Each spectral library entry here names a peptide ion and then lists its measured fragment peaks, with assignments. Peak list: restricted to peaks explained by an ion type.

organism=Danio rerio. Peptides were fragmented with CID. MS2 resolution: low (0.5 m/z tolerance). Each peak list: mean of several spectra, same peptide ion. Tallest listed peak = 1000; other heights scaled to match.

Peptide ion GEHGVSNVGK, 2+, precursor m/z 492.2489
306.20 [151] b3-H2O+
324.20 [62] b3+
381.20 [37] b4+
399.20 [1000] y8++ or y4-H2O+
480.20 [60] b5+
483.20 [131] precursor-H2O++
504.40 [128] y5+
603.40 [79] y6+
660.40 [387] y7+
661.40 [193] y7+ M+1
780.40 [80] b8+
797.40 [37] y8+
820.40 [42] b9-NH3+
837.40 [60] b9+
838.40 [27] b9+ M+1
How sure: 0.99